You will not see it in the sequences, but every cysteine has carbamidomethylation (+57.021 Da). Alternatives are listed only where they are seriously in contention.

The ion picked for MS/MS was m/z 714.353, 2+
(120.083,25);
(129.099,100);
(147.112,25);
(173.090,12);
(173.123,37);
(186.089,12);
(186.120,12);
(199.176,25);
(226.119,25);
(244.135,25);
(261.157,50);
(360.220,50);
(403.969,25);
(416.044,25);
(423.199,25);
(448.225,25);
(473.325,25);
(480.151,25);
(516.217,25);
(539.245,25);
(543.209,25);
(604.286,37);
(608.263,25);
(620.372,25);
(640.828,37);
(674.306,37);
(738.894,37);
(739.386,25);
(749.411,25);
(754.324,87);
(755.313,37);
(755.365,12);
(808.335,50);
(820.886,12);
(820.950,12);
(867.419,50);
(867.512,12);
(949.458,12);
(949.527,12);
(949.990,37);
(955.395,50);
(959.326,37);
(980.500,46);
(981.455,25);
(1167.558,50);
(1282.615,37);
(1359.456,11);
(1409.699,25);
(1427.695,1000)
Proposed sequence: FGDKCAEFLVNK (firm)
Elemental formula: C64H98N16O19S | Calculated monoisotopic mass: 1426.6915 Da | Cleavages seen: 8 of 11 | Stretches of unproven order: G2-K4, C5-A6
Fragment annotation: 120.083 [imm(F)] | 147.112 [y1] | 261.157 [y2] | 360.220 [y3] | 448.225 [b4] | 620.372 [y5] | 640.828 [y11^2] | 749.411 [y6] | 808.335 [b7] | 955.395 [b8] | 980.500 [y8] | 1167.558 [b10] | 1427.695 [precursor]

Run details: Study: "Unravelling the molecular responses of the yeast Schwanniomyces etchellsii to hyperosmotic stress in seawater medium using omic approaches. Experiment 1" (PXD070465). The sample: organism: Schwanniomyces etchellsii; strain: CECT 11406; material: yeast cells. The protein sample was treated with trypsin for digestion. These spectra were measured on TripleTOF 6600+.